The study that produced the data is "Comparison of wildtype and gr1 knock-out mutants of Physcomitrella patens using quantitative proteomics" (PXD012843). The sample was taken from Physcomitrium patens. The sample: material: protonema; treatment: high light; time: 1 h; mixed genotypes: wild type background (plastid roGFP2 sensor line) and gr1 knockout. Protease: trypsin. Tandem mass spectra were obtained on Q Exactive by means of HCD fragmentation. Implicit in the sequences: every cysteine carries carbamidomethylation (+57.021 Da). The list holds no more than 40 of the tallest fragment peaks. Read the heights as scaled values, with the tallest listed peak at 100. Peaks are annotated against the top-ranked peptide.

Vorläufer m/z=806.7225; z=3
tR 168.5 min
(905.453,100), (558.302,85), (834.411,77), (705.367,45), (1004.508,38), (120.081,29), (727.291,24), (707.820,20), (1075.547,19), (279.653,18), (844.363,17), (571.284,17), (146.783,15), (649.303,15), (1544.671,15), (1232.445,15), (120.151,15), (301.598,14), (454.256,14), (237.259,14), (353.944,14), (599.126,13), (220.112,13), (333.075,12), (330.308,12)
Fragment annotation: 558.302 -> y6 | 279.653 -> y6^2 | 705.367 -> y7 | 834.411 -> y8 | 905.453 -> y9 | 1004.508 -> y10 | 1075.547 -> y11 | 844.363 -> b9 | 727.291 -> b8-H2O | 120.081 -> imm. F
Likeliest peptide: EGESEAAAVGGAISNAVAEFPGAASR - highly likely
Mods: none
Calculated monoisotopic mass: 2417.1459 Da
Cleavages seen: 7 of 25
Protein: Uncharacterized protein (LOC112282972, A0A2K1KIV3)
Species: Physcomitrium patens
Precursor neutral mass: 2417.146 Da